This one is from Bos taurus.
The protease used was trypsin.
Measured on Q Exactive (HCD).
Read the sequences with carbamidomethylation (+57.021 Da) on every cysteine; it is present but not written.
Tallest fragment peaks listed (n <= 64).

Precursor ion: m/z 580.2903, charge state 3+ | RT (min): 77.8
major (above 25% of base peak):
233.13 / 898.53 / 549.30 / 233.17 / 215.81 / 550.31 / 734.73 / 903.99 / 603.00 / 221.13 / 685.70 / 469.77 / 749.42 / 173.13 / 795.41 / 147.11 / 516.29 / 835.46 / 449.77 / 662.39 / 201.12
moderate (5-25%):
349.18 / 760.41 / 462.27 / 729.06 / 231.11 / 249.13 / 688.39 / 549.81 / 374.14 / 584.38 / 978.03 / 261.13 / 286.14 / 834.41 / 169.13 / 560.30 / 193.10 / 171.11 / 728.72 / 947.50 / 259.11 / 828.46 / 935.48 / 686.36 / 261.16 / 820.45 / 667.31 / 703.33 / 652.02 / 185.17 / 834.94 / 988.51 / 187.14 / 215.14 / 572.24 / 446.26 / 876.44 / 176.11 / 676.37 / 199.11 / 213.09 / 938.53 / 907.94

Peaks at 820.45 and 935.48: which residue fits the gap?
For a gap of 115.03, the match is aspartate (D), with residue mass 115.03.

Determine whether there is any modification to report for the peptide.
No, none to report.

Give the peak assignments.
549.30	y5
749.42	y7
662.39	y6
349.18	y3
462.27	y4
249.13	a2
374.14	b3-H2O
259.11	b2-H2O
935.48	y9
820.45	y8
703.33	b6
572.24	b5-H2O

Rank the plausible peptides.
EFDPTITDASLSLSSR
Conf.: very strong
Could also be: -

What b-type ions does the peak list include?
b6.

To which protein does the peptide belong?
L-caldesmon (Q8HYY3), residues 120 to 135 (other genes whose proteins hold it: 2).

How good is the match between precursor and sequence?
The mass error is +4.0 ppm, as the calculated m/z is 580.2880.

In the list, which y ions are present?
y3, y4, y5, y6, y7, y8 and y9.